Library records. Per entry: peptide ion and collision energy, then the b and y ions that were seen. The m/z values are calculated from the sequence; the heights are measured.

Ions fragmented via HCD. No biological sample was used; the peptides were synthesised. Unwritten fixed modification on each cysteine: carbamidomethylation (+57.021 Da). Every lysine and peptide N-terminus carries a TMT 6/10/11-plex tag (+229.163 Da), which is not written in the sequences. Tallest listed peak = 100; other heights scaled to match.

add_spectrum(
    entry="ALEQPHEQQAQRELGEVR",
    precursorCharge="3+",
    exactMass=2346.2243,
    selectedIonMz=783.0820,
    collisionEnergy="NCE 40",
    ms2=[
    (175.119, 100, "y1"),
    (274.187, 99, "y2"),
    (301.207, 43, "b1"),
    (414.291, 32, "b2"),
    (453.256, 20, "b6^2+"),
    (460.251, 7, "y4"),
    (517.777, 17, "b7^2+"),
    (543.334, 67, "b3"),
    (573.336, 17, "y5"),
    (581.806, 8, "b8^2+"),
    (593.320, 4, "y10^2+"),
    (645.836, 9, "b9^2+"),
    (657.350, 14, "y11^2+"),
    (671.393, 84, "b4"),
    (681.354, 7, "b10^2+"),
    (702.378, 13, "y6"),
    (721.871, 5, "y12^2+"),
    (745.383, 8, "b11^2+"),
    (768.445, 8, "b5"),
    (838.927, 19, "y14^2+"),
    (902.956, 8, "y15^2+"),
    (905.504, 10, "b6"),
    (967.477, 7, "y16^2+"),
    (1024.019, 13, "y17^2+"),
    (1034.547, 6, "b7"),
    (1037.529, 12, "b16^2+")
]
)

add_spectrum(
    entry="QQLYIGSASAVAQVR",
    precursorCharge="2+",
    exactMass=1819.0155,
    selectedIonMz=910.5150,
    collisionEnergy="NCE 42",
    ms2=[
    (175.119, 59, "y1"),
    (274.187, 8, "y2"),
    (358.229, 94, "b1"),
    (402.246, 4, "y3"),
    (473.283, 10, "y4"),
    (486.287, 100, "b2"),
    (599.371, 61, "b3"),
    (643.389, 6, "y6"),
    (730.421, 8, "y7"),
    (762.435, 52, "b4"),
    (801.458, 7, "y8"),
    (875.519, 18, "b5"),
    (888.490, 6, "y9"),
    (932.540, 10, "b6"),
    (945.511, 23, "y10"),
    (1019.572, 6, "b7"),
    (1058.595, 12, "y11"),
    (1177.641, 4, "b9"),
    (1221.659, 10, "y12"),
    (1248.679, 4, "b10"),
    (1334.743, 4, "y13"),
    (1462.801, 4, "y14")
]
)

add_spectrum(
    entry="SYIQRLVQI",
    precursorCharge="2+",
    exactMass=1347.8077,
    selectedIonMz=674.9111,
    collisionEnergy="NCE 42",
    ms2=[
    (132.102, 5, "y1"),
    (260.160, 11, "y2"),
    (317.202, 43, "b1"),
    (359.229, 2, "y3"),
    (435.282, 2, "y7^2+"),
    (439.258, 73, "b5^2+"),
    (480.266, 88, "b2"),
    (495.800, 20, "b6^2+"),
    (545.335, 18, "b7^2+"),
    (593.350, 100, "b3"),
    (609.364, 14, "b8^2+"),
    (628.414, 8, "y5"),
    (721.408, 33, "b4"),
    (756.473, 13, "y6"),
    (869.557, 9, "y7"),
    (877.509, 3, "b5"),
    (990.593, 2, "b6"),
    (1032.620, 14, "y8"),
    (1089.662, 2, "b7")
]
)

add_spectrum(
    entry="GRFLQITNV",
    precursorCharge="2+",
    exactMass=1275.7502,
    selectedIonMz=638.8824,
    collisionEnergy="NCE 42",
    ms2=[
    (118.086, 4, "y1"),
    (232.129, 15, "y2"),
    (333.177, 4, "y3"),
    (352.226, 18, "b4^2+"),
    (416.256, 100, "b5^2+"),
    (443.293, 10, "b2"),
    (472.798, 19, "b6^2+"),
    (523.321, 21, "b7^2+"),
    (580.343, 18, "b8^2+"),
    (590.361, 5, "b3"),
    (703.445, 20, "b4"),
    (831.504, 38, "b5"),
    (944.588, 4, "b6"),
    (990.573, 1, "y8"),
    (1045.636, 2, "b7"),
    (1159.678, 2, "b8")
]
)

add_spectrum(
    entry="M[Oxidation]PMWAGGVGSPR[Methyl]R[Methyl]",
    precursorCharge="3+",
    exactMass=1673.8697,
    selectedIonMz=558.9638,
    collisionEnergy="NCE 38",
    ms2=[
    (180.129, 2, "y2^2+"),
    (189.135, 89, "y1"),
    (228.656, 12, "y3^2+"),
    (272.172, 5, "y4^2+"),
    (300.682, 12, "y5^2+"),
    (350.217, 9, "y6^2+"),
    (377.206, 47, "b1"),
    (378.727, 14, "y7^2+"),
    (407.238, 17, "y8^2+"),
    (442.757, 15, "y9^2+"),
    (456.304, 11, "y3"),
    (474.258, 2, "b2"),
    (535.796, 21, "y10^2+"),
    (543.336, 6, "y4"),
    (600.358, 30, "y5"),
    (601.317, 10, "y11^2+"),
    (605.299, 31, "b3"),
    (649.843, 100, "y12^2+"),
    (756.448, 5, "y7"),
    (791.378, 13, "b4"),
    (813.469, 12, "y8"),
    (862.415, 4, "b5"),
    (884.506, 10, "y9"),
    (976.458, 7, "b7"),
    (1070.585, 3, "y10")
]
)

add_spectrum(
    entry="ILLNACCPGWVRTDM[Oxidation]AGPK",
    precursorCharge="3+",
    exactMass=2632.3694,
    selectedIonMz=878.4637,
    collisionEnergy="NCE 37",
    ms2=[
    (343.254, 100, "b1"),
    (376.276, 12, "y1"),
    (456.338, 77, "b2"),
    (473.328, 34, "y2"),
    (530.350, 31, "y3"),
    (560.803, 1, "y8^2+"),
    (569.422, 38, "b3"),
    (601.387, 25, "y4"),
    (610.337, 2, "y9^2+"),
    (683.465, 28, "b4"),
    (703.377, 1, "y10^2+"),
    (748.422, 19, "y5"),
    (754.502, 17, "b5"),
    (780.414, 4, "y12^2+"),
    (835.447, 4, "b12^2+"),
    (860.429, 1, "y13^2+"),
    (914.533, 12, "b6"),
    (940.444, 1, "y14^2+"),
    (943.484, 24, "b14^2+"),
    (964.497, 2, "y7"),
    (1032.984, 1, "y16^2+"),
    (1074.564, 13, "b7"),
    (1089.526, 2, "y17^2+"),
    (1146.068, 3, "y18^2+"),
    (1171.616, 5, "b8"),
    (1228.638, 5, "b9"),
    (1513.786, 2, "b11")
]
)

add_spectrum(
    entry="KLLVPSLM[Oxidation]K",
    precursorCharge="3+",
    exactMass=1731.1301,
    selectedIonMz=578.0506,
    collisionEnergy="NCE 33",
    ms2=[
    (294.218, 3, "b1^2+"),
    (318.701, 1, "y3^2+"),
    (350.760, 8, "b2^2+"),
    (376.276, 5, "y1"),
    (407.302, 63, "b3^2+"),
    (410.744, 29, "y5^2+"),
    (456.836, 100, "b4^2+"),
    (505.362, 2, "b5^2+"),
    (523.311, 5, "y2"),
    (548.878, 8, "b6^2+"),
    (587.428, 2, "b1"),
    (605.420, 5, "b7^2+"),
    (636.395, 3, "y3"),
    (700.512, 2, "b2"),
    (723.427, 4, "y4"),
    (813.596, 7, "b3"),
    (820.480, 25, "y5"),
    (912.665, 13, "b4"),
    (919.548, 3, "y6")
]
)

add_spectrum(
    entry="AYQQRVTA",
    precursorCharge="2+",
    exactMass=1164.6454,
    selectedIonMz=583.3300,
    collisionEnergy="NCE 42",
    ms2=[
    (191.103, 27, "y2"),
    (301.207, 60, "b1"),
    (438.748, 73, "b5^2+"),
    (446.272, 11, "y4"),
    (464.271, 95, "b2"),
    (538.806, 7, "b7^2+"),
    (592.329, 100, "b3"),
    (702.389, 18, "y6"),
    (720.388, 42, "b4"),
    (865.453, 32, "y7")
]
)

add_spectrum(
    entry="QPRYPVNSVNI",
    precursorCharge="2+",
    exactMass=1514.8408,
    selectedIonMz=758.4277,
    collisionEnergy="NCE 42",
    ms2=[
    (132.102, 7, "y1"),
    (246.145, 19, "y2"),
    (358.229, 100, "b1"),
    (436.253, 11, "b5^2+"),
    (455.282, 4, "b2"),
    (485.787, 11, "b6^2+"),
    (542.809, 58, "b7^2+"),
    (586.325, 50, "b8^2+"),
    (611.383, 11, "b3"),
    (635.859, 10, "b9^2+"),
    (692.880, 8, "b10^2+"),
    (774.446, 3, "b4"),
    (970.567, 5, "b6"),
    (1084.610, 11, "b7"),
    (1158.627, 19, "y10"),
    (1171.642, 9, "b8")
]
)

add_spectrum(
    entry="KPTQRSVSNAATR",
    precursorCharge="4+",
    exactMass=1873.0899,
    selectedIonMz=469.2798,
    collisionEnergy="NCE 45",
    ms2=[
    (175.119, 100, "y1"),
    (276.167, 18, "y2"),
    (294.218, 45, "b1^2+"),
    (347.204, 22, "y3"),
    (357.234, 7, "b5^3+"),
    (393.268, 27, "b3^2+"),
    (418.241, 43, "y4"),
    (448.278, 14, "b8^3+"),
    (457.297, 30, "b4^2+"),
    (486.293, 42, "b9^3+"),
    (509.972, 10, "b10^3+"),
    (532.284, 21, "y5"),
    (567.333, 11, "b12^3+"),
    (587.428, 16, "b1"),
    (595.815, 5, "y11^2+"),
    (619.316, 48, "y6"),
    (644.342, 36, "y12^2+"),
    (671.914, 10, "b8^2+"),
    (718.384, 16, "y7"),
    (728.935, 26, "b9^2+"),
    (805.416, 29, "y8")
]
)